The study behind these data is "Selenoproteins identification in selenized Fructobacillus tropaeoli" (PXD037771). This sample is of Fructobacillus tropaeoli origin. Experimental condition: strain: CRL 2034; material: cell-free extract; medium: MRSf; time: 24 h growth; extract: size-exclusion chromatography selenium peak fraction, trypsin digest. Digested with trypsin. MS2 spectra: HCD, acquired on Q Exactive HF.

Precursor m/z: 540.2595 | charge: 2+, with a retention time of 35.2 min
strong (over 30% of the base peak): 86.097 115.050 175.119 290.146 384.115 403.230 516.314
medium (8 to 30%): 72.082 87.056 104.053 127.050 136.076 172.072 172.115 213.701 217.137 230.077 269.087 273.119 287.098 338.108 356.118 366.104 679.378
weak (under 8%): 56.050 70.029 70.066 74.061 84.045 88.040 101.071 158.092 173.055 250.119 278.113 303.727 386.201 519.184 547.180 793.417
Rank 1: GGGDNYIIDR (firm)
Formula: C45H70N14O17; Cleavages seen: 8 of 9; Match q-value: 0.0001; Protein's organism: Fructobacillus tropaeoli; Measured neutral mass: 1078.504 Da; Stretches of unproven order: none
Ion assignments:
m/z 86.097: imm. L/I
m/z 87.056: a2
m/z 88.040: imm. D
m/z 115.050: b2
m/z 136.076: imm. Y
m/z 158.092: y1-NH3
m/z 172.072: b3
m/z 173.055: internal-GD
m/z 175.119: y1
m/z 230.077: internal-DN
m/z 250.119: internal-NY-CO
m/z 269.087: b4-H2O
m/z 273.119: y2-NH3
m/z 278.113: internal-NY
m/z 287.098: b4
m/z 290.146: y2
m/z 384.115: b5-NH3
m/z 386.201: y3-NH3
m/z 403.230: y3
m/z 516.314: y4
m/z 547.180: b6-NH3
m/z 679.378: y5
m/z 793.417: y6